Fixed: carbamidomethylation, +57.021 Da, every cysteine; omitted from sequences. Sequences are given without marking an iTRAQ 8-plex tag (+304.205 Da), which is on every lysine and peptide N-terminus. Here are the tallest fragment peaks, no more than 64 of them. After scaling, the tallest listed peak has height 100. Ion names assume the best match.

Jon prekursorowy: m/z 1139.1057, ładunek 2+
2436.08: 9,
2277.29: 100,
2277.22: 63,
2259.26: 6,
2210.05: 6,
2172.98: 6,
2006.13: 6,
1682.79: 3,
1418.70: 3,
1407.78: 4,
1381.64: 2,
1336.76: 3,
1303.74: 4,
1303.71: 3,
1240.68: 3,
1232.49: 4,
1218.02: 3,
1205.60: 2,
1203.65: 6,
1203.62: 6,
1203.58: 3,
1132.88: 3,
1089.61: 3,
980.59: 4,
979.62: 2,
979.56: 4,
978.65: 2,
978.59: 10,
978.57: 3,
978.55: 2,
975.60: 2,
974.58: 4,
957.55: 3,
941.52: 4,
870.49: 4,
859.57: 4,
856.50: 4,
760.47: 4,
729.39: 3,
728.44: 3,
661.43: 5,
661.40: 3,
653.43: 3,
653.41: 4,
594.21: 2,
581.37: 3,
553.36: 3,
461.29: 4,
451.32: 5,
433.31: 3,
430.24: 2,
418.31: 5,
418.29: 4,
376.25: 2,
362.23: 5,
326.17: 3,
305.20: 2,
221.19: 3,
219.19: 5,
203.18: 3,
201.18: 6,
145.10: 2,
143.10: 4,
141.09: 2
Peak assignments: 430.24 -> y(4); 870.49 -> y(8); 941.52 -> y(9); 1303.71 -> y(12); 1418.70 -> y(13); 362.23 -> b(1); 461.29 -> b(2); 661.43 -> b(4); 760.47 -> b(5); 859.57 -> b(6); 974.58 -> b(7); 1336.76 -> b(10); 1407.78 -> b(11); 433.31 -> a(2)
Best match: GVTVVVDNTFAPMVLSPAR (prob. 0.90)
Modifications: only the fixed ones
Elemental formula: C95[13C]7H169N26[15N]O29S
Error: -23.6 ppm
Explained intensity: 13%
Cleavages seen: 9 of 18
Protein's organism: Arachis hypogaea
Neutral mass: 2276.197 Da

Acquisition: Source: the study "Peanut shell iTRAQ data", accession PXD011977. Derived from Arachis hypogaea. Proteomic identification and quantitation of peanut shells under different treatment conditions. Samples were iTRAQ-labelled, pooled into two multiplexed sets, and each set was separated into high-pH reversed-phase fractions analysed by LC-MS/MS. The proteins had been digested by trypsin. Acquired on TripleTOF 5600.